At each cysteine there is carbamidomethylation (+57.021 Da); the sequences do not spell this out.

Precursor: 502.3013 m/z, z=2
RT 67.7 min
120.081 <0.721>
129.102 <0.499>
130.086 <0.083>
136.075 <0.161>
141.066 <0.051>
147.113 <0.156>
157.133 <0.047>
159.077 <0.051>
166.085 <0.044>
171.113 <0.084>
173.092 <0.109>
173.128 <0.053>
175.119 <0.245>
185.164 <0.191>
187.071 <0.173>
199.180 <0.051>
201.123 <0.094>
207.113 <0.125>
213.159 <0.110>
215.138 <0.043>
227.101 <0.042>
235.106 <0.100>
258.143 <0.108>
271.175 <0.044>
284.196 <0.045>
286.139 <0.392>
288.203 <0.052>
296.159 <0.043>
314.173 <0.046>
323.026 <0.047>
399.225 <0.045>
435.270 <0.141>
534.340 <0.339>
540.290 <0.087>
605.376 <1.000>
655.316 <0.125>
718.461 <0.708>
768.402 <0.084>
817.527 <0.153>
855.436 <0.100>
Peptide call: ADVLAVFLR - very high
Mods: none | Formula: C47H78N12O12 | Calculated mass: 1002.5862 Da | Error: +1.8 ppm | Explained intensity: 68% | Bond coverage: 7 of 8 | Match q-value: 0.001 | Neutral mass: 1002.588 Da | Residues the ladder does not order: A1-D2
Peak annotations: 605.376 = y5 | 120.081 = Imm-F | 718.461 = y6 | 286.139 = b3 | 534.340 = y4 | 175.119 = y1 | 185.164 = int VL-CO | 187.071 = b2 | 817.527 = y7 | 435.270 = y3 | 213.159 = int VL | 258.143 = a3 | 171.113 = int AV | 288.203 = y2 | 159.077 = a2 | 284.196 = int VLA | 399.225 = b4 | 271.175 = y2-NH3

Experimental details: Protease for the digest: trypsin. Frag. method: HCD.